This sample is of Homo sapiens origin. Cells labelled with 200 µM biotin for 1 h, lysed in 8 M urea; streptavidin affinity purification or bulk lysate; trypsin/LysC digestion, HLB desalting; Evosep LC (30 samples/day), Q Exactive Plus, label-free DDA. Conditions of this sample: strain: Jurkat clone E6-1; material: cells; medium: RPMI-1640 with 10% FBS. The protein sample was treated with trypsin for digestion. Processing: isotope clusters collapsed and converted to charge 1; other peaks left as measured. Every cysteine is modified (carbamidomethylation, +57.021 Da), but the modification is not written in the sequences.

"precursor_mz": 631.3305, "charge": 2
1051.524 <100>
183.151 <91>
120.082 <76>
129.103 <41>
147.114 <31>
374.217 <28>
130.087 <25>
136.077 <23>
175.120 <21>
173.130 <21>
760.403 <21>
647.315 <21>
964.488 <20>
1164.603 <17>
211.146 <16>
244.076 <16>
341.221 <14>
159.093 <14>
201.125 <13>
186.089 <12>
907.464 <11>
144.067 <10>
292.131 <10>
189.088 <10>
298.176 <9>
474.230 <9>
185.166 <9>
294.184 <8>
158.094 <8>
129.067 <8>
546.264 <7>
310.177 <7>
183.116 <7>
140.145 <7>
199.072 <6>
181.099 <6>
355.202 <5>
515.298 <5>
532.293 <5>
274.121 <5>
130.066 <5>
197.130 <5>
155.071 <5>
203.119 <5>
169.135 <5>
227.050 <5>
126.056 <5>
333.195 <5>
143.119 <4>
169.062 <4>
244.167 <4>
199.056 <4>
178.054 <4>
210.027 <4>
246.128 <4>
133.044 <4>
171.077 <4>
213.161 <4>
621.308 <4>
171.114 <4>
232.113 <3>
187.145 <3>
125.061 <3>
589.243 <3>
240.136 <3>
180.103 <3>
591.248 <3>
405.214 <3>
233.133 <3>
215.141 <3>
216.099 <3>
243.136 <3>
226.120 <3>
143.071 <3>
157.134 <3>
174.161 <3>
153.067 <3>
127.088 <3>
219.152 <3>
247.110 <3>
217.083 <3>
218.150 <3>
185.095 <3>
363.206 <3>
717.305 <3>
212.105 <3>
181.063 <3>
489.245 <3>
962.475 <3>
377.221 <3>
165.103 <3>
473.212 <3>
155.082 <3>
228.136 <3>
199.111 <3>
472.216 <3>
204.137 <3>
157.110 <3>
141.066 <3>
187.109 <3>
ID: PISGFITGDQAR - near certain, 99%
Calculated monoisotopic mass: 1260.6463 Da | Explained intensity: 55% | Bond coverage: 10 of 11 | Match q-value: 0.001 | Organism: Homo sapiens | Neutral mass: 1260.646 Da
Explained peaks: Imm-F 120.082, y(1)-H2O 157.110, y(1)-NH3 158.094, IS-CO internal 173.130, y(1) 175.120, IS-H2O internal 183.116, a(2) 183.151, IT-CO internal 187.145, IT-H2O internal 197.130, IS internal 201.125, b(2) 211.146, IT internal 215.141, SGF-H2O internal 274.121, SGF internal 292.131, b(3) 298.176, b(4) 355.202, y(3) 374.217, ISGF internal 405.214, y(4)-NH3 472.216, y(9)-NH3²⁺ 474.230, y(4) 489.245, y(5) 546.264, y(6) 647.315, y(7) 760.403, y(8) 907.464, y(9) 964.488, y(10) 1051.524, y(11) 1164.603